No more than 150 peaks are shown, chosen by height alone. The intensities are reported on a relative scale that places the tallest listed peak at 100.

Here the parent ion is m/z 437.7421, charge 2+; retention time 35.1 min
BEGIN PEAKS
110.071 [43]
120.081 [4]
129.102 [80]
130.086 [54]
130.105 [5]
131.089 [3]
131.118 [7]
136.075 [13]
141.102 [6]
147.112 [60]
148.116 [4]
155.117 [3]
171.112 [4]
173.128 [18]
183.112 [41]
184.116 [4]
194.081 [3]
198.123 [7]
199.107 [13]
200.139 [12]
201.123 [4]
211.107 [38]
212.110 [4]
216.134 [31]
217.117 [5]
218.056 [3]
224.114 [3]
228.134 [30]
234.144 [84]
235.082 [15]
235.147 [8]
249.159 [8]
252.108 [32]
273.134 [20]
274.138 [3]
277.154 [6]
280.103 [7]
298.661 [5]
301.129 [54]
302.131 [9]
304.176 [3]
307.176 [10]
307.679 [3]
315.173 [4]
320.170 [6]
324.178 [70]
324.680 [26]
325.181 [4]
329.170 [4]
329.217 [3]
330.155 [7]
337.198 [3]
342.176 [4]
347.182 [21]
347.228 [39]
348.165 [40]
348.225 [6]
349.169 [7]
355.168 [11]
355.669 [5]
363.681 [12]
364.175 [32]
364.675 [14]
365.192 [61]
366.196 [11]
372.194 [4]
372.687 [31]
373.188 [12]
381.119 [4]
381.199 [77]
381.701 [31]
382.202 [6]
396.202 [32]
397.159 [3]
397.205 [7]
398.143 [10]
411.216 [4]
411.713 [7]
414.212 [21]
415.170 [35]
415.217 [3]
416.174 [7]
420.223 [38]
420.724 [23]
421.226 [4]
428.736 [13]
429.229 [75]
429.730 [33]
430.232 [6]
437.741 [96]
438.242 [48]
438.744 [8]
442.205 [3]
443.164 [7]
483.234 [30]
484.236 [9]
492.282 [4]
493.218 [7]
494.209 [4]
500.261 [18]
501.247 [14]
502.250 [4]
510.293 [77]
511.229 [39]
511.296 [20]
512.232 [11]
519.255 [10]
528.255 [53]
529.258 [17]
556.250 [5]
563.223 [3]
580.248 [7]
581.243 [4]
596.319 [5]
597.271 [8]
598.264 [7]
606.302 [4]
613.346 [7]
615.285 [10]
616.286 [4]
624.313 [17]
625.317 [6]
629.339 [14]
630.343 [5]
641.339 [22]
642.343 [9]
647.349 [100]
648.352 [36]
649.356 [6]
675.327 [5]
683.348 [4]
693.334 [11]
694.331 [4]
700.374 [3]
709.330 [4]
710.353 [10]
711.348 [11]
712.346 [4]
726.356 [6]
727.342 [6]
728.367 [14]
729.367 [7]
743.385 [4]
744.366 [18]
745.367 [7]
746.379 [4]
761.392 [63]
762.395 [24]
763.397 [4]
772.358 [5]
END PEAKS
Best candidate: LNHYLSK 99%
PTMs: none
Theoretical neutral mass: 873.4709 Da
Mass error: -1.4 ppm
Share of listed intensity explained: 81%
Protein match: Prostaglandin reductase 3 (PTGR3, Q8N4Q0)
Taxon: Homo sapiens
Observed mass: 873.470 Da
Order not shown by the fragments: none
Interpreted peaks: [(110.071, "immonium H"), (129.102, "y1-H2O"), (130.086, "y1-NH3"), (130.105, "y1-H2O iso1"), (131.089, "y1-NH3 iso1"), (136.075, "immonium Y"), (147.112, "y1"), (148.116, "y1 iso1"), (173.128, "internal LS-CO"), (183.112, "internal LS-H2O"), (184.116, "internal LS-H2O iso1"), (200.139, "a2"), (201.123, "internal LS"), (211.107, "b2-NH3"), (212.110, "b2-NH3 iso1"), (216.134, "y2-H2O"), (217.117, "y2-NH3"), (224.114, "internal NH-CO"), (228.134, "b2"), (234.144, "y2"), (235.147, "y2 iso1"), (249.159, "internal YL-CO"), (252.108, "internal NH"), (273.134, "internal HY-CO"), (274.138, "internal HY-CO iso1"), (277.154, "internal YL"), (301.129, "internal HY"), (302.131, "internal HY iso1"), (315.173, "y5-H2O^2"), (324.178, "y5^2"), (324.680, "y5^2 iso1"), (325.181, "y5^2 iso2"), (329.217, "y3-H2O"), (337.198, "a3"), (347.182, "b3-H2O"), (347.228, "y3"), (348.165, "b3-NH3"), (349.169, "b3-NH3 iso1"), (365.192, "b3"), (366.196, "b3 iso1"), (372.194, "y6-H2O^2"), (372.687, "y6-NH3^2"), (373.188, "y6-NH3^2 iso1"), (381.199, "y6^2"), (381.701, "y6^2 iso1"), (382.202, "y6^2 iso2"), (414.212, "internal HYL"), (415.170, "internal NHY"), (415.217, "internal HYL iso1"), (416.174, "internal NHY iso1"), (428.736, "p-H2O^2"), (429.229, "p-NH3^2"), (429.730, "p-NH3^2 iso1"), (430.232, "p-NH3^2 iso2"), (437.741, "p^2"), (438.242, "p^2 iso1"), (438.744, "p^2 iso2"), (492.282, "y4-H2O"), (500.261, "a4"), (501.247, "internal HYLS"), (502.250, "internal HYLS iso1"), (510.293, "y4"), (511.229, "b4-NH3"), (511.296, "y4 iso1"), (512.232, "b4-NH3 iso1"), (528.255, "b4"), (529.258, "b4 iso1"), (613.346, "a5"), (624.313, "b5-NH3"), (625.317, "b5-NH3 iso1"), (629.339, "y5-H2O"), (630.343, "y5-H2O iso1"), (641.339, "b5"), (642.343, "b5 iso1"), (647.349, "y5"), (648.352, "y5 iso1"), (649.356, "y5 iso2"), (700.374, "a6"), (710.353, "b6-H2O"), (711.348, "b6-NH3"), (712.346, "b6-NH3 iso1"), (728.367, "b6"), (729.367, "b6 iso1"), (743.385, "y6-H2O"), (744.366, "y6-NH3"), (745.367, "y6-NH3 iso1"), (761.392, "y6"), (762.395, "y6 iso1"), (763.397, "y6 iso2")]

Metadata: Taxon: Homo sapiens. Fragmentation type: HCD.